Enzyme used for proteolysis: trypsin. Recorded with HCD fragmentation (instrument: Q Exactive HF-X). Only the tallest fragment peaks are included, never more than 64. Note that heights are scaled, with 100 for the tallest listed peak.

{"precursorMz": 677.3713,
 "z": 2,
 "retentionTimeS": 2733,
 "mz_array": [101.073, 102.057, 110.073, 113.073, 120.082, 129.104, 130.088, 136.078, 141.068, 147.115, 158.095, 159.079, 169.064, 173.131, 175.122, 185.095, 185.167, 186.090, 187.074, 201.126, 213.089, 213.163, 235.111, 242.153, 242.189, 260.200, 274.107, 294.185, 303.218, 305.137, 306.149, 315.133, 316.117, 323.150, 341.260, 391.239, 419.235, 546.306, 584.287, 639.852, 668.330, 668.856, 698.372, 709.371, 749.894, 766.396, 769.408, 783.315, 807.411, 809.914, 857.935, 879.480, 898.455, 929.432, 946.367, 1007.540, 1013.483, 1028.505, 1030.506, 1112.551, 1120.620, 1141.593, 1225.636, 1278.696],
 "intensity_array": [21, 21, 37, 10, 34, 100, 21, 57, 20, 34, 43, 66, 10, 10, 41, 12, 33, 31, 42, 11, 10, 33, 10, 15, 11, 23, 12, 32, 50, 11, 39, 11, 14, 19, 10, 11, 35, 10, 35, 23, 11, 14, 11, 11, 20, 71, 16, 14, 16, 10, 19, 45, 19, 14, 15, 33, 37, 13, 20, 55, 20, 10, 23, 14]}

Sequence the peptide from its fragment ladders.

Precursor m/z 677.3713, charge 2+, neutral mass 1352.728 Da.

y-ion ladder, read starting at the C-terminus, from H2O plus a proton (19.018):
y1 175.122: +156.104 = R
y? 698.372: +523.250 = residues not identified by this step
y? 769.408: +71.036 = A
y? 898.455: +129.047 = E
y? 1013.483: +115.028 = D
y? 1112.551: +99.068 = V
y? 1225.636: +113.085 = L/I
From the end of the y ladder to the whole peptide (MH+): 128.10 = K

b series, read from the N-terminus, beginning at a proton (1.007):
b2 242.189: +241.182 = a gap that could be K + L/I
b3 341.260: +99.071 = V

The steps fix KLVDEA[523.250]R, where a mass stands for residues that they leave open. Mass does not tell L from I, so L stands for either.

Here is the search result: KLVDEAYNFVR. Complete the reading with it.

Gap 523.250 -> YNFV (523.243)
Calculated mass 1352.709 Da; observed 1352.728 Da.

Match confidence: 99%
Peaks accounted for: {"imm. E": 102.057, "imm. F": 120.082, "imm. Y": 136.078, "y1-NH3": 158.095, "y1": 175.122, "b2": 242.189, "internal DEA": 316.117, "b3": 341.260, "p-NH3^2": 668.856, "y5": 698.372, "y6": 769.408, "y7": 898.455, "y8": 1013.483, "y9": 1112.551, "y10": 1225.636}